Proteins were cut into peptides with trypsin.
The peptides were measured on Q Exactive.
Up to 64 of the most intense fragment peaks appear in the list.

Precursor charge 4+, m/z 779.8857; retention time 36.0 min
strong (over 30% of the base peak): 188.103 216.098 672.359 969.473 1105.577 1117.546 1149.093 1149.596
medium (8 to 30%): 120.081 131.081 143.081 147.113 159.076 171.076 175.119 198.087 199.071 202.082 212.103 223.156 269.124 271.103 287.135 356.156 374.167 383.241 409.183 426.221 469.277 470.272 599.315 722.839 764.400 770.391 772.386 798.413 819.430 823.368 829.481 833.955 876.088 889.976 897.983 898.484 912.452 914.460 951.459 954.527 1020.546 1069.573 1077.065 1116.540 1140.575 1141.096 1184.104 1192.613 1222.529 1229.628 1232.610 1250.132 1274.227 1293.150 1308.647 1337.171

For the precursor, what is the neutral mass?
From (m/z − 1.00728) × 4 we get 3115.514 Da.

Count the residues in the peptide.
The peptide has 30 residues.

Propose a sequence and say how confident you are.
NTASASSNSSGNMLQRPALLFGNAQESHVK
Estimated confidence: 99%
Could also be: none close

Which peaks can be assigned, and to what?
| m/z | ion |
|---|---|
| 120.081 | imm. F |
| 131.081 | int(AS-CO) |
| 147.113 | y1 |
| 159.076 | int(AS) |
| 188.103 | a2 |
| 198.087 | b2-H2O |
| 199.071 | b2-NH3 |
| 202.082 | int(SN) |
| 216.098 | b2 |
| 269.124 | b3-H2O |
| 287.135 | b3 |
| 356.156 | b4-H2O |
| 374.167 | b4 |
| 383.241 | y3 |
| 470.272 | y4 |
| 599.315 | y5 |
| 798.413 | y7 |
| 833.955 | y15^2 |
| 897.983 | y16^2 |
| 898.484 | y16^2+i |
| 912.452 | y8 |
| 951.459 | y9-H2O |
| 954.527 | y17^2 |
| 969.473 | y9 |
| 1077.065 | y19^2 |
| 1105.577 | y20^2 |
| 1116.540 | y10 |
| 1117.546 | y10+i |
| 1140.575 | y21-NH3^2 |
| 1149.093 | y21^2 |
| 1149.596 | y21^2+i |
| 1184.104 | y22-NH3^2 |
| 1192.613 | y22^2 |
| 1229.628 | y11 |
| 1293.150 | y24^2 |